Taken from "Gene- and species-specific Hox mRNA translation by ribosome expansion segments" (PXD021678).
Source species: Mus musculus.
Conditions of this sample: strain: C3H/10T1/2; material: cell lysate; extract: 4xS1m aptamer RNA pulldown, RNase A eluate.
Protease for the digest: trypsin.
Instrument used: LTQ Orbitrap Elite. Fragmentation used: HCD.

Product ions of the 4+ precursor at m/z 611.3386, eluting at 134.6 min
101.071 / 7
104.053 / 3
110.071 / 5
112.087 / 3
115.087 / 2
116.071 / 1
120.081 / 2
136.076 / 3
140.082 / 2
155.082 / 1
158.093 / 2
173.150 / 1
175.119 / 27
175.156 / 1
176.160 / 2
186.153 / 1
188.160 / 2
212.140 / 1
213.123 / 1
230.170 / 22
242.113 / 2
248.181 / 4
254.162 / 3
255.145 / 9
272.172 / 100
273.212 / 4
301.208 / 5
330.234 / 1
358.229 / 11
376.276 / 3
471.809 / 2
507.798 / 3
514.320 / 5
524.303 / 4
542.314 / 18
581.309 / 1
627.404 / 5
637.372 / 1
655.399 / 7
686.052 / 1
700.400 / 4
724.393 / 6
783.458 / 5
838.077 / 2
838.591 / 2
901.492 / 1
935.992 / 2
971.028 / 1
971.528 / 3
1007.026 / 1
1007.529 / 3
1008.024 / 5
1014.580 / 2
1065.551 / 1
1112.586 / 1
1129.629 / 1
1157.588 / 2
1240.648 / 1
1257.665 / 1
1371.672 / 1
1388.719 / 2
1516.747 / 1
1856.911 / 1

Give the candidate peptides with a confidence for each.
1. (+229.16)-AGPSLQMQDLK(+229.16)GTNRDPR (prob. 99%)

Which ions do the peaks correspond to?
y2	272.172
y1	175.119
intact tag	230.170
b4	542.314
b2	358.229
y2-17	255.145
imm. Q	101.071
b5	655.399
b16^3	724.393
a5	627.404
b6	783.458
b1	301.208
a4	514.320
a1	273.212
b4-18	524.303
imm. M	104.053
y2-18	254.162
imm. R-17	112.087
y1-17	158.093
internal-GPS	242.113
b9	1157.588
a2	330.234
internal-GP	155.082
b15^3	686.052

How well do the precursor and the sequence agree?
Error +1.6 ppm vs. calculated m/z 611.3376.